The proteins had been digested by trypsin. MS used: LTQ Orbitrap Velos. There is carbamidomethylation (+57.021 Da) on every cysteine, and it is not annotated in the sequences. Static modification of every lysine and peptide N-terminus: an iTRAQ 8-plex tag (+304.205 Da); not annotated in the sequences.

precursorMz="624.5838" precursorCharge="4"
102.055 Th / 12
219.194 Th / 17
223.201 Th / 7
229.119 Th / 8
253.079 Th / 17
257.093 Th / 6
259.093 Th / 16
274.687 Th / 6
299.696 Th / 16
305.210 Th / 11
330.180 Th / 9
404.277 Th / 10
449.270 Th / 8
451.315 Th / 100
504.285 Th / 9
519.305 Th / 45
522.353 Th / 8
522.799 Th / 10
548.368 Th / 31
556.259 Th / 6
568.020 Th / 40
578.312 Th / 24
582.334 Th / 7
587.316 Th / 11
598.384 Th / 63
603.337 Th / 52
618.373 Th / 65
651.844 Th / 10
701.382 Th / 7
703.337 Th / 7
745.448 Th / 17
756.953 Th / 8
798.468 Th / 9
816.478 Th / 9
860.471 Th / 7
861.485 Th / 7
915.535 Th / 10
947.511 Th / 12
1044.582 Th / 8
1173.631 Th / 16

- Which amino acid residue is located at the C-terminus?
  K = lysine.

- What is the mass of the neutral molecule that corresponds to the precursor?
  (m/z − 1.00728) × 4 = 2494.306 Da.

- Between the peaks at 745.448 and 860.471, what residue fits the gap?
  A gap of 115.023 fits aspartate (D), residue mass 115.027.

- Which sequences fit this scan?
  VDVPTVEEFVESDFFK 99%

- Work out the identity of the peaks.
  451.32 y1; 598.38 y2; 299.70 y2^2+; 745.45 y3; 860.47 y4; 947.51 y5; 404.28 b1; 519.31 b2; 618.37 b3; 816.48 b5; 915.54 b6; 1044.58 b7; 1173.63 b8; 798.47 b5-H2O; 229.12 internal VE; 259.09 internal EE; 556.26 internal PTVEE; 102.06 imm E; 305.21 intact tag

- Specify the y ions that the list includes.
  y1, y2, y3, y4 and y5.

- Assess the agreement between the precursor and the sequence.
  Expected m/z 624.5846; deviation -1.3 ppm.